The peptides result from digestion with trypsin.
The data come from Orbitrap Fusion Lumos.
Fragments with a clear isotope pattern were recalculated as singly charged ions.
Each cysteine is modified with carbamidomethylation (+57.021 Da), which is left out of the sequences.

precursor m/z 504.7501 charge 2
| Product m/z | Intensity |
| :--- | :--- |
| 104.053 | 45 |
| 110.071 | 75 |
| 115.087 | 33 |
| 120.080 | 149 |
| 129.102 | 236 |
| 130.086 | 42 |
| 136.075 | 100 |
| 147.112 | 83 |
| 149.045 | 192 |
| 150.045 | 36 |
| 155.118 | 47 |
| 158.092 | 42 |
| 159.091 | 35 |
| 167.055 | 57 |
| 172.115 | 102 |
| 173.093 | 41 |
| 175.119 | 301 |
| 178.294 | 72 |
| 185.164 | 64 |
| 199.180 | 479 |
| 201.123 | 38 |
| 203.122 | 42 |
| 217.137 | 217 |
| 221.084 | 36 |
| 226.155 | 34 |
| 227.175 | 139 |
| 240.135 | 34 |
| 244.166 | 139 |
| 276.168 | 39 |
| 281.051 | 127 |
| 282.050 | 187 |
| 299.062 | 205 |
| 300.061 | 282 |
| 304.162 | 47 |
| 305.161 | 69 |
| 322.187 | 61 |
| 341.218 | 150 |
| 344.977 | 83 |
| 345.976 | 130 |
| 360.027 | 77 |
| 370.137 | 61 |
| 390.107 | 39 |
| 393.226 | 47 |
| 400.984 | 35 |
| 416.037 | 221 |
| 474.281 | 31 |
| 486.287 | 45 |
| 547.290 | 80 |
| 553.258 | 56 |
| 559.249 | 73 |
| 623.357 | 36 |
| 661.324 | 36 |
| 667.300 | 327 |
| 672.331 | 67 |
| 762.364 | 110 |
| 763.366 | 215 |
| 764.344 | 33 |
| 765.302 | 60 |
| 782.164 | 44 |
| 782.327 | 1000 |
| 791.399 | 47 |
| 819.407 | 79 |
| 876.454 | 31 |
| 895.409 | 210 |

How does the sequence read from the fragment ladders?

The neutral mass of the precursor (m/z 504.7501, 2+) is 1007.486 Da.

y ladder, read from the C-terminal end, beginning with water plus a proton (19.018):
y1 175.119: +156.101 = R
y2 322.187: +147.068 = F
y3 393.226: +71.039 = A
y4 553.258: +160.032 = C(+57.02)
y5 667.300: +114.042 = N
y6 782.327: +115.027 = D
y7 895.409: +113.082 = L/I
Going from the last y ion to the whole peptide (MH+): 113.08 = L/I

LIDNCAFR, calculated mass 1007.486 Da, is the peptide that was matched. Caveat: nothing in these steps tells L from I.

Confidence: confident
Fragment assignments:
120.080	immonium F
158.092	y1-NH3+
175.119	y1+
199.180	a2+
227.175	b2+
305.161	y2-NH3+
322.187	y2+
390.107	int DNC
393.226	y3+
553.258	y4+
667.300	y5+
765.302	y6-NH3+
782.327	y6+
895.409	y7+